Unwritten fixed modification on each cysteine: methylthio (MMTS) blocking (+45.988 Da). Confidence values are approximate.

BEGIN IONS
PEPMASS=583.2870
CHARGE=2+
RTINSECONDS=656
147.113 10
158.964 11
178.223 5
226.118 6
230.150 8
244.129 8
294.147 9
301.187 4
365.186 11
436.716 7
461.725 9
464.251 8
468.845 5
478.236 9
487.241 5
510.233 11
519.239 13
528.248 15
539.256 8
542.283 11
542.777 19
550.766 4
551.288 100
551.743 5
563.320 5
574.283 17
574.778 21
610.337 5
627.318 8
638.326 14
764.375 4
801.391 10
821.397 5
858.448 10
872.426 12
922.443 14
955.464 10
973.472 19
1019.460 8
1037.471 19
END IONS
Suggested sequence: KDTGHVYAM[+15.9949]K 99%
Modified residues: oxidation on M9 | Precursor error: -0.3 ppm | Bonds covered: 9 of 9 | Protein: Serine/threonine-protein kinase 38 (Stk38, Q91VJ4) | Location: 109-118 | Order taken from the database: none
Ion assignments:
- y1+, 147.113
- b2-H2O+, 226.118
- y2-CH4SO+, 230.150
- b2+, 244.129
- y2+, 294.147
- y3-CH4SO+, 301.187
- y3+, 365.186
- b8++, 436.716
- y8++, 461.725
- y4-CH4SO+, 464.251
- y9-CH4SO++, 487.241
- b9++, 510.233
- y9++, 519.239
- y4+, 528.248
- b5+, 539.256
- parent-CH4SO++, 551.288
- y5-CH4SO+, 563.320
- parent-H2O++, 574.283
- parent-NH3++, 574.778
- y5+, 627.318
- b6+, 638.326
- y6+, 764.375
- b7+, 801.391
- y7+, 821.397
- y8-CH4SO+, 858.448
- b8+, 872.426
- y8+, 922.443
- b9-CH4SO+, 955.464
- y9-CH4SO+, 973.472
- b9+, 1019.460
- y9+, 1037.471

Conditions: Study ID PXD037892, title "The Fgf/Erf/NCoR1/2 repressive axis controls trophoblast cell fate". Sample origin: Mus musculus. Recorded for this sample: strain: TSGFP trophoblast stem cell line; material: trophoblast stem cells; genotype: Tbl1x-3xFlag overexpression; treatment: PD0325901; dose: 3 µM; extract: anti-FLAG co-immunoprecipitation of nuclear extract, on-bead digest; method: Orbitrap Fusion Lumos. enzyme=trypsin. The method of fragmentation was HCD.